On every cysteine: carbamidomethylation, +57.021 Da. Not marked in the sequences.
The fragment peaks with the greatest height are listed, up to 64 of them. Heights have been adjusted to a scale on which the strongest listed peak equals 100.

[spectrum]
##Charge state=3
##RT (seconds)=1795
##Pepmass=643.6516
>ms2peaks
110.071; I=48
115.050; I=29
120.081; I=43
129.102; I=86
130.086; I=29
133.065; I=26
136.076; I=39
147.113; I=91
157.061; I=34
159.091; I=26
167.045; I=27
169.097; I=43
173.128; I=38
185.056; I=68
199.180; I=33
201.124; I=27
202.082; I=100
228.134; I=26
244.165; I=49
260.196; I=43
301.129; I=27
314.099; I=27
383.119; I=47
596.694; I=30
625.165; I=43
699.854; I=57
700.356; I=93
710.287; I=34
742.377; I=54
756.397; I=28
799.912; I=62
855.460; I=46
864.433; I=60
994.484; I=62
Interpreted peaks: 147.113 [y1+] | 260.196 [y2+] | 742.377 [y6+] | 855.460 [y7+] | 699.854 [y11++] | 756.397 [y12++] | 799.912 [y13++] | 864.433 [y14++] | 202.082 [b2+] | 129.102 [y1-H2O+] | 130.086 [y1-NH3+] | 185.056 [b2-NH3+] | 314.099 [b3-NH3+] | 173.128 [int. SI-CO] | 201.124 [int. SI] | 228.134 [int. IN] | 301.129 [int. NW] | 120.081 [imm. F] | 136.076 [imm. Y] | 159.091 [imm. W] | 700.356 [y11++ iso1]
Likeliest peptide: SNESINWDKLGFDYIK - very high
PTMs: none; Mass error: +0.7 ppm; Matched intensity: 68%; Cleavages seen: 8 of 15; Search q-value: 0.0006; Observed mass: 1927.933 Da

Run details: Metaproteomic analysis of biological traces recovered from historical garments to identify proteins from humans, microbes and other organisms. Thirteen textile samples were analysed. The digest was prepared with trypsin. MS/MS acquired on Orbitrap Astral.